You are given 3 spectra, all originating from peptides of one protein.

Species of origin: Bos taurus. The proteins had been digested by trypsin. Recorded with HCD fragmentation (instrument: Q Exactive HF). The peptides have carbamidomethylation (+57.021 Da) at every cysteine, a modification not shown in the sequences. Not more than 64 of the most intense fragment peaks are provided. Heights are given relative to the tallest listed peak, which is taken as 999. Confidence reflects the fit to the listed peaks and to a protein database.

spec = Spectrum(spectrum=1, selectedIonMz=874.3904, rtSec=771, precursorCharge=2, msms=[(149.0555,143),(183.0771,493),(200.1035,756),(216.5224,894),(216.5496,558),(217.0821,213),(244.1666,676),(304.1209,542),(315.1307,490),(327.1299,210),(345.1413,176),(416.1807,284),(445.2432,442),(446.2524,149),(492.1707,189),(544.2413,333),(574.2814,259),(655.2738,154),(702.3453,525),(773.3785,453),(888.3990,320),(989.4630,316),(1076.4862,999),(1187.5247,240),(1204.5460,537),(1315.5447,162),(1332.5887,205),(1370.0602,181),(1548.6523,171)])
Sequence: AQDTQQSTDAGAEGGSPK - very high
Fragment annotation:
b2-NH3 183.0771
b2 200.1035
internal DT 217.0821
y2 244.1666
b3 315.1307
internal QDT-H2O 327.1299
internal QDT 345.1413
b4 416.1807
y5 445.2432
b5 544.2413
y6 574.2814
b6-NH3 655.2738
y8 702.3453
y9 773.3785
y10 888.3990
y11 989.4630
y12 1076.4862
y13-NH3 1187.5247
y13 1204.5460
y14 1332.5887
y16 1548.6523

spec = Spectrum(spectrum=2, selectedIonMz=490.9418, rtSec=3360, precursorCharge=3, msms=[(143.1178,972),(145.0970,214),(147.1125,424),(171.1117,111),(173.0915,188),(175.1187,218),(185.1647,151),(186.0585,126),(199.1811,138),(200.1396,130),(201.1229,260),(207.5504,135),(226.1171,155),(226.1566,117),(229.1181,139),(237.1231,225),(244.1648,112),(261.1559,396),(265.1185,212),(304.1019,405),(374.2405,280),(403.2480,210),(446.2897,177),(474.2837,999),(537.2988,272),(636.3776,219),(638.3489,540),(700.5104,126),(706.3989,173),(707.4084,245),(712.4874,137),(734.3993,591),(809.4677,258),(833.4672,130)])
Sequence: RFVAPYVTYLNK - very high
Fragment annotation:
internal VA-CO 143.1178
y1 147.1125
internal VA 171.1117
internal VT 201.1229
internal TY-CO 237.1231
y2 261.1559
internal TY 265.1185
y3 374.2405
b3 403.2480
a4 446.2897
b4 474.2837
y4 537.2988
y5 638.3489
a6 706.3989
b6 734.3993
b7 833.4672

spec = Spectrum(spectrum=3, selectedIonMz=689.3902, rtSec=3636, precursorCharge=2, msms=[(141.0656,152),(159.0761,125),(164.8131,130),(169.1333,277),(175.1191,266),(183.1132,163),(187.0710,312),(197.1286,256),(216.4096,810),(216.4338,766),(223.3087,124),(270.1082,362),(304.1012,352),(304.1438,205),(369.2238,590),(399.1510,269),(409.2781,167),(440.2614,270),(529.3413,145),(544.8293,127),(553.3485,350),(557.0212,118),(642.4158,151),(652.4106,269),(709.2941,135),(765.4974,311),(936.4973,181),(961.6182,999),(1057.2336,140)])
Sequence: GETEPVIVLAPPR - very high
Fragment annotation:
a2 159.0761
internal PV-CO 169.1333
y1 175.1191
b2 187.0710
internal PV 197.1286
b3-H2O 270.1082
y3 369.2238
b4-H2O 399.1510
internal PVIV 409.2781
y4 440.2614
y5 553.3485
y6 652.4106
y7 765.4974
y9 961.6182

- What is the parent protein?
  Fibronectin type III domain-containing protein 1 (FNDC1, E1BI51).